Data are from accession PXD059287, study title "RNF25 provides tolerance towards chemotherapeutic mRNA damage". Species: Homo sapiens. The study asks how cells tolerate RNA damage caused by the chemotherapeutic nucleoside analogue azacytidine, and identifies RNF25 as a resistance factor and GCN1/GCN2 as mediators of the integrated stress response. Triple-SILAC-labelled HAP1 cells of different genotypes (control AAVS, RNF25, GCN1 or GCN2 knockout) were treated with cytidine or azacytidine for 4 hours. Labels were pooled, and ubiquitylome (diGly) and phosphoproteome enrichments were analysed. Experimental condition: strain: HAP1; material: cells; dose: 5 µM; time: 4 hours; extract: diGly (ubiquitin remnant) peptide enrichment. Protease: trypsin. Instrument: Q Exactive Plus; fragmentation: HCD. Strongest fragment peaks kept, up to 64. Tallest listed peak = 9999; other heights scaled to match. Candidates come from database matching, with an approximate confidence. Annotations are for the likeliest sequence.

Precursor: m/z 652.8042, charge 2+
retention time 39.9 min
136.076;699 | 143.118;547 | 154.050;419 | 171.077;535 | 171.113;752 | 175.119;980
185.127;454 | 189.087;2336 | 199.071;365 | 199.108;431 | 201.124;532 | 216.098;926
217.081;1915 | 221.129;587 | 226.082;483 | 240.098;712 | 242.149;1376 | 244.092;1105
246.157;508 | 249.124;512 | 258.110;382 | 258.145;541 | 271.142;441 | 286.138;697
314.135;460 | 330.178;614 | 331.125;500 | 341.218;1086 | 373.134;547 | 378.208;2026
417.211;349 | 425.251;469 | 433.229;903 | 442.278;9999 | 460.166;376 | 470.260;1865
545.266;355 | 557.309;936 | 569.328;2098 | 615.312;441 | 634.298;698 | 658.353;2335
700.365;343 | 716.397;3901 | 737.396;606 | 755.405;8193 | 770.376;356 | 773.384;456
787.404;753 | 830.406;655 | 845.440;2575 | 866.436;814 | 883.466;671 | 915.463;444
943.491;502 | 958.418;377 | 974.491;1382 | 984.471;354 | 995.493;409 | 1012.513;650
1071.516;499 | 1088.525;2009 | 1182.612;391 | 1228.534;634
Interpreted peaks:
y1 185.127
y2 242.149
y3 341.218
y4 470.260
y5 569.328
y6 716.397
y7 845.440
y8 974.491
y9 1088.525
b2 217.081
b3 331.125
b4 460.166
b2-H2O 199.071
a2 189.087
internal EVG 286.138
internal ENE 373.134
Peptide: SENEEFVEVGR(+10)
Match confidence: 99%
Not ruled out: n/a
Error: +1.4 ppm
Matched intensity: 33%
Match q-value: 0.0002
Species: Homo sapiens
Neutral mass: 1303.594 Da
Order not shown by the fragments: S1-E2